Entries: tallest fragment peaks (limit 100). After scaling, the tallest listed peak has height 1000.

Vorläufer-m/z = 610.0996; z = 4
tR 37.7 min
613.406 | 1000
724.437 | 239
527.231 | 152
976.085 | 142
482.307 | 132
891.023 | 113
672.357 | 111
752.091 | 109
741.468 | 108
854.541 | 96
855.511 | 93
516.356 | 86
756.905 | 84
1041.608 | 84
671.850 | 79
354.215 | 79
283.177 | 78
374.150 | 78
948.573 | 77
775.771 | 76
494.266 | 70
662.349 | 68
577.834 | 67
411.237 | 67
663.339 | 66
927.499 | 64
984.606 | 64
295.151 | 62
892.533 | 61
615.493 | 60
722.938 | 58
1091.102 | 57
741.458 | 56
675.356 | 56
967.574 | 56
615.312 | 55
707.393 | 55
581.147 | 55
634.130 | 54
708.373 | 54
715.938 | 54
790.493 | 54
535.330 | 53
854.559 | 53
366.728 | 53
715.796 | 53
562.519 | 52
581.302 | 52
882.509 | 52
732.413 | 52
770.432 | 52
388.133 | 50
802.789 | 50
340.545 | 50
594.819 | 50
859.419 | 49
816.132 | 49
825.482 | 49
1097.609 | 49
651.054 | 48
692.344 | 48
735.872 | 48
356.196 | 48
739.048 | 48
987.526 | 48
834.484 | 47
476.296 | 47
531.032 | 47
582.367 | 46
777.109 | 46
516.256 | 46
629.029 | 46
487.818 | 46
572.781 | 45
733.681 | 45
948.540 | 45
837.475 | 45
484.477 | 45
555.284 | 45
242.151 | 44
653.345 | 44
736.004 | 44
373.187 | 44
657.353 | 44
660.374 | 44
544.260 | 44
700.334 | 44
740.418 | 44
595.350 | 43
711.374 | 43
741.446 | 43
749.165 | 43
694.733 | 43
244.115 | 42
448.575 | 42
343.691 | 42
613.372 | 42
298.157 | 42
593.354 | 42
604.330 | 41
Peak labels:
516.36 → y5
613.41 → y6 +P
741.46 → y7 +Q
854.54 → y8 +L
855.51 → y15++
891.02 → y16++ +A
976.09 → y18++ +GL
651.05 → y18+++
1041.61 → y19++ +M
694.73 → y19+++
242.15 → b3 +IAG
356.20 → b4 +N
544.26 → b6 +MG
859.42 → b9 +LAM
987.53 → b10 +K
494.27 → b10++
671.85 → b13++ +LQN
724.44 → y7-NH3
882.51 → y16-NH3++
967.57 → y18-NH3++
527.23 → b6-NH3
663.34 → b13-NH3++
283.18 → internal PGK
354.22 → internal PGKA
374.15 → internal AGNM
411.24 → internal QPGK
482.31 → internal PGKAK
672.36 → b13++ isotope
Peptide call: IAGNMGLAMKLQNLQLQPGKAKL
Posterior probability: 99%
Molecular formula: C107H189N31O29S2
Protein match: Sterol carrier protein 2 (Scp2, P32020)
Protein's organism: Mus musculus
Measured neutral mass: 2436.369 Da
Stretches of unproven order: I1-G3, L11-N13, L14-Q15, G19-L23

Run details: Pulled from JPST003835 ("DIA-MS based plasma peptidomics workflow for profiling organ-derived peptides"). The sample was prepared from Mus musculus. Conditions of this sample: material: liver; extract: endogenous peptide extract. The workflow contained no protease digestion step. The experiment used timsTOF HT as its mass spectrometer.